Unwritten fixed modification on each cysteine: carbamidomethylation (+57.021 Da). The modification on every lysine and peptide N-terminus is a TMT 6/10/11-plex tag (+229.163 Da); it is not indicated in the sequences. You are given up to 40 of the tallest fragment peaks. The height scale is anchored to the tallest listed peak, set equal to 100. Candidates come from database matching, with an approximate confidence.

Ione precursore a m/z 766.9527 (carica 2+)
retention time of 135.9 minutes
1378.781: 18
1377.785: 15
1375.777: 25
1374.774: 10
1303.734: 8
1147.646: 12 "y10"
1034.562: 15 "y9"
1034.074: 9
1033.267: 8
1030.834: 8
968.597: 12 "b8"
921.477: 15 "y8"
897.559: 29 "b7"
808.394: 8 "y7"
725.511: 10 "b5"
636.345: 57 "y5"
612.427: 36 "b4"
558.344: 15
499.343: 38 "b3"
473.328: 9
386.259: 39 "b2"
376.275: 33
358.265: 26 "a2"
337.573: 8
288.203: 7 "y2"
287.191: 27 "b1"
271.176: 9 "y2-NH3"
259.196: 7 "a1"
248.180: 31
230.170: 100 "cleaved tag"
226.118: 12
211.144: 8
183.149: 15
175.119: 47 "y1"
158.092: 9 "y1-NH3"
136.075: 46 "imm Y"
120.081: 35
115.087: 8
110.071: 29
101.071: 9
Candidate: GVLILGDAYNLR (confident, 99%)
PTMs: only the fixed ones
Formula: C67[13C]4H118N17[15N]O19
Monoisotopic mass: 1531.8925 Da
Mass error: -1.1 ppm
Taxon: Mus musculus
Order taken from the database: G6-D7, Y9-N10

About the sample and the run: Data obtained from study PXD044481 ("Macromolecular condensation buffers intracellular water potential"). Derived from Mus musculus. Experimental condition: material: primary lung fibroblasts; tmt channels: control, hypoosmotic, hyperosmotic, low temperature, high temperature (duplicates) mixed in one run. Proteolytic enzyme: trypsin. The mass spectrometer used was Q Exactive, with HCD as the fragmentation method.